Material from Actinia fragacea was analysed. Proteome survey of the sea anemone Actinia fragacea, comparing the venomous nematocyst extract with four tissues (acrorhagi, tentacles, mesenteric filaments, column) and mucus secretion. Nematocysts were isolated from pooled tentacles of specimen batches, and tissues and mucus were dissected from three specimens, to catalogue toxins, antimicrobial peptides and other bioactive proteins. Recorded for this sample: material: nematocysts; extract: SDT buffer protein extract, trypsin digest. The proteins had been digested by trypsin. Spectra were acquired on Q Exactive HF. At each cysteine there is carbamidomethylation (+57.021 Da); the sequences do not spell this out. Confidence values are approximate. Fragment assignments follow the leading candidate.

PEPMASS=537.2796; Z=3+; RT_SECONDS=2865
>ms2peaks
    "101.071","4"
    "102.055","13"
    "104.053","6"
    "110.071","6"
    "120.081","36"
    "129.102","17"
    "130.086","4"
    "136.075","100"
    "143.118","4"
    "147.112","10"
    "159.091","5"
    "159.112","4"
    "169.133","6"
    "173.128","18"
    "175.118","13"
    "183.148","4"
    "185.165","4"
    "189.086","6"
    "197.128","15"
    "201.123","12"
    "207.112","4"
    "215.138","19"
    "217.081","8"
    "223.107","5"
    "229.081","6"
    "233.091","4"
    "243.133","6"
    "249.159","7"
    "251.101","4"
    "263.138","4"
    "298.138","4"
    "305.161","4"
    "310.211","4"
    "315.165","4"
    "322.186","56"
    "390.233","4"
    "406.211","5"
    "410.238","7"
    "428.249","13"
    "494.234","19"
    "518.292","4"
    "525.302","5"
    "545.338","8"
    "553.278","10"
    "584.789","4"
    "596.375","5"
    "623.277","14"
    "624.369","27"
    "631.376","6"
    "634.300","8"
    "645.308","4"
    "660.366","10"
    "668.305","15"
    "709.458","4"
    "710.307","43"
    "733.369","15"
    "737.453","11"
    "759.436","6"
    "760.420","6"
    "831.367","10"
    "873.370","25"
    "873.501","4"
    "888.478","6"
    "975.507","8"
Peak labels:
y1 +R 175.118
y2 +F 322.186
y4 +GD 494.234
y5 +E 623.277
y6 +S 710.307
y7 +Y 873.370
b3 +ADK 315.165
b4 +L 428.249
b5 +P 525.302
b6 +V 624.369
b7 +I 737.453
y2-17 305.161
b3-17 298.138
b4-18 410.238
a6 596.375
a7 709.458
int(PV-28) 169.133
int(SE-28) 189.086
int(PV) 197.128
int(SE) 217.081
int(YS-28) 223.107
int(YS-18) 233.091
int(YS) 251.101
int(LPV) 310.211
immonium E 102.055
immonium F 120.081
immonium Y 136.075
Interpretation: ADKLPVIYSEGDFR
ID confidence: 0.99
Modified residues: none
Molecular formula: C73H112N18O23
Theoretical neutral mass: 1608.8148 Da
Mass error: +1.4 ppm
Intensity explained: 62%
Backbone bonds with an ion: 10 of 13
Apparently also in the isolation window: ELYDFCVK (2+), giving y1 147.112, b2 243.133, y3 406.211, y4 553.278, y5 668.305, y6 831.367